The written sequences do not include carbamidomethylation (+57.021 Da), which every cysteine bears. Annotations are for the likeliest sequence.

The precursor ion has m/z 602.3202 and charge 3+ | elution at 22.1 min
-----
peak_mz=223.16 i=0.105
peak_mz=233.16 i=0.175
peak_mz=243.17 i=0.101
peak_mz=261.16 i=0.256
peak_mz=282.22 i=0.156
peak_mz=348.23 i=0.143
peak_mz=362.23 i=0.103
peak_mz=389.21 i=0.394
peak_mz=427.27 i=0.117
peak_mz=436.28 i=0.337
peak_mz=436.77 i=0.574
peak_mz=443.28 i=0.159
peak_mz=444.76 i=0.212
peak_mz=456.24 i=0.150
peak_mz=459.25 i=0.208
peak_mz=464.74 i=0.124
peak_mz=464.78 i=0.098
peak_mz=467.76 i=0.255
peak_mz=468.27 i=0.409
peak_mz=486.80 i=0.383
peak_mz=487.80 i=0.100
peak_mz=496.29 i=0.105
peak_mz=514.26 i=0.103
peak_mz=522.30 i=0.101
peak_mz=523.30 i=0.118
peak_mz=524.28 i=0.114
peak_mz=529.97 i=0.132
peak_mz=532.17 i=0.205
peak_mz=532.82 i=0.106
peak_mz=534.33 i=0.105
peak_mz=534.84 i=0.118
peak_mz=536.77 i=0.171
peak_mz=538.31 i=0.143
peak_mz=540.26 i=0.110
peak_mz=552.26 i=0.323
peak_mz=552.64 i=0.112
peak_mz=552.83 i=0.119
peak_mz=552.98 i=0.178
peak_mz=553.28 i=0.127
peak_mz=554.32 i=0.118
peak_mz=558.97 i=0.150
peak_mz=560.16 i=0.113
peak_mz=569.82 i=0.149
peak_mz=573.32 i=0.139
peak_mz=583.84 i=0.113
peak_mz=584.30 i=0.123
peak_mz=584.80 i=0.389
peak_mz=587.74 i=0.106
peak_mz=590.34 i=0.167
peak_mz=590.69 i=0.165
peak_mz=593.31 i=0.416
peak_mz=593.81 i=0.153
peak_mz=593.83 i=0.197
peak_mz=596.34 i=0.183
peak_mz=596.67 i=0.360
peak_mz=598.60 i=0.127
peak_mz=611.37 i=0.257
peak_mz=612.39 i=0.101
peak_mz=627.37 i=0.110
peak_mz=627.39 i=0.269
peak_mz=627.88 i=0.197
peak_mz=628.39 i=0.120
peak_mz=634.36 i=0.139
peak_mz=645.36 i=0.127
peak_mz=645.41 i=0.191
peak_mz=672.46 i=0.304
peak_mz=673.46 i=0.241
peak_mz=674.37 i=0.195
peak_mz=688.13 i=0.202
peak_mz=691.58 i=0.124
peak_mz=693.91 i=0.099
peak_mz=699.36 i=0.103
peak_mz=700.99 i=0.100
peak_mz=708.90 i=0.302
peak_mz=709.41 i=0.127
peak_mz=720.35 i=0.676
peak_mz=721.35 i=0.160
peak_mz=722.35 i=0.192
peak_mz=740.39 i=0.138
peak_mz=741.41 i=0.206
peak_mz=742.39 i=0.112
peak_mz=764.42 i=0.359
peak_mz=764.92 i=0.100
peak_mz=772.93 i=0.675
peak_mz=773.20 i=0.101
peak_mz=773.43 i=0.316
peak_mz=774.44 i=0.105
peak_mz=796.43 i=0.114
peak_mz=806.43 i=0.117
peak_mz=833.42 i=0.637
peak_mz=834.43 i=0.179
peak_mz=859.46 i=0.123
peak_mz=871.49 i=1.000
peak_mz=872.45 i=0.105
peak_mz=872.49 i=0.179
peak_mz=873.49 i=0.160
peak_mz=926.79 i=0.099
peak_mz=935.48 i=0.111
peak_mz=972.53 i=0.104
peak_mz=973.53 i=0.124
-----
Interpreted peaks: 645.41 is y5, 774.44 is y6, 871.49 is y7, 436.28 is y7++, 972.53 is y8, 486.80 is y8++, 552.26 is b4, 720.35 is b6, 833.42 is b7, 467.76 is b8++, 233.16 is a2, 243.17 is b2-H2O or y2-H2O, 261.16 is y2 or b2, 389.21 is y3 or b3, 627.37 is y11++ or y5-H2O, 708.90 is y12++ or b12++, 772.93 is y13++ or b13++, 596.67 is precursor-H2O+++, 721.35 is b6 13C, 834.43 is b7 13C, 872.45 is y7 13C
Top hit: PYQYPALTPEQKKEL
Chance of being right: 0.99
Molecular formula: C84H129N19O25 | Monoisotopic mass: 1803.9407 Da | Precursor mass error: -1.1 ppm | Matched intensity: 35% | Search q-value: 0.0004 | Measured neutral mass: 1803.939 Da | Residues the ladder does not order: P1-Y4, P5-A6, Q11-L15

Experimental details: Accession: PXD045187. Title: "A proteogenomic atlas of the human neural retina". The sample derives from Homo sapiens. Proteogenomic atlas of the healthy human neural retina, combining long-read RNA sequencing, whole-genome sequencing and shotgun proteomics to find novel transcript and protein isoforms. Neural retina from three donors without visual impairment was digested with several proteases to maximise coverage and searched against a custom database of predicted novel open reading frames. The sample: material: neural retina; clinical group: healthy (no visual impairment). The digest was prepared with chymotrypsin. Mass spectrometer used: timsTOF Pro 2. Expect fragment mass errors of up to 0.5 m/z.